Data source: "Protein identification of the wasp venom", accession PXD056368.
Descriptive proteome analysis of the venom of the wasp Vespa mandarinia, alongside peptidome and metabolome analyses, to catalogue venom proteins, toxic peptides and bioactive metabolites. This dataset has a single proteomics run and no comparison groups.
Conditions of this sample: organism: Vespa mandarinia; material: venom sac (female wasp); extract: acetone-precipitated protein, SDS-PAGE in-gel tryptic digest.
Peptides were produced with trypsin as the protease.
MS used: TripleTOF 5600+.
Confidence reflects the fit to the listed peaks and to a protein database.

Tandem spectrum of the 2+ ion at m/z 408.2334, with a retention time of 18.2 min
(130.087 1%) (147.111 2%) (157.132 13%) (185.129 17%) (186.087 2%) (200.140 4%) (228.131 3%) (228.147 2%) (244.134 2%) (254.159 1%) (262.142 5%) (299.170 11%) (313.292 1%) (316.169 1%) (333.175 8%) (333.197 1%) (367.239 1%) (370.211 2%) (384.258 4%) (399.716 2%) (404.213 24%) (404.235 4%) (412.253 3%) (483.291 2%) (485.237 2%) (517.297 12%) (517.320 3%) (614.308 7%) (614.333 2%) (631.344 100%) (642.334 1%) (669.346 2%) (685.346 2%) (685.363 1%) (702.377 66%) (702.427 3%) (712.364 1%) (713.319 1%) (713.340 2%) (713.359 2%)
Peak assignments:
130.087,y1-NH3+
147.111,y1+
157.132,a2+
185.129,b2+
186.087,internal-AN
244.134,y2-H2O+
262.142,y2+
299.170,b3+
316.169,y6++
333.175,y3+
384.258,a4+
399.716,parent-NH3++
404.213,y4+
412.253,b4+
483.291,b5+
517.297,y5+
614.308,y6-NH3+
631.344,y6+
669.346,b7+
685.346,y7-NH3+
702.377,y7+
Candidate peptides:
  LANIAADK (confidence 0.99)
PTMs: none
Chemical formula: C35H62N10O12
Mass error: -3.2 ppm
Backbone bonds with an ion: 7 of 7
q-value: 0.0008
Neutral mass: 814.452 Da
Stretches of unproven order: none